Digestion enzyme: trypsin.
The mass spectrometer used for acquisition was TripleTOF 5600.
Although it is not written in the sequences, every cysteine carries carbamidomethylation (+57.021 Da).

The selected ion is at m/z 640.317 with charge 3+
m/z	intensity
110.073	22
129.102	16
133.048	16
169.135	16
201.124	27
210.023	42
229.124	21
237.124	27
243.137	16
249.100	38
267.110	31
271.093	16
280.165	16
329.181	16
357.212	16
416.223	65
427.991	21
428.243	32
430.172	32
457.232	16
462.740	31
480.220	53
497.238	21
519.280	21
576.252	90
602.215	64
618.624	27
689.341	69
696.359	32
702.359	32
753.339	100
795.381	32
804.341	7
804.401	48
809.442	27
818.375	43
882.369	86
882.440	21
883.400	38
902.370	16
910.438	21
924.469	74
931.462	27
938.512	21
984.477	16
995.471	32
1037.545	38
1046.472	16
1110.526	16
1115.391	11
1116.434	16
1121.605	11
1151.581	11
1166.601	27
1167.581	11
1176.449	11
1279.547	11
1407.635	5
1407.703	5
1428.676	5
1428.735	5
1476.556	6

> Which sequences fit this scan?
VEKAPVGQDLEICGTM(ox)R
Certainty: 0.99

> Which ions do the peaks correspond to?
a2 = 201.12; internal EKA = 329.18; b3 = 357.21; y4-CH4SO = 416.22; b4 = 428.24; b9 2+ = 462.74; y4 = 480.22; b10 2+ = 519.28; y5-CH4SO = 576.25; y6 = 753.34; b8 = 809.44; y7-CH4SO = 818.38; y7 = 882.37; y16 2+ = 910.44; b9 = 924.47; y8-CH4SO = 931.46; y8 = 995.47; b10 = 1037.55; b11 = 1166.60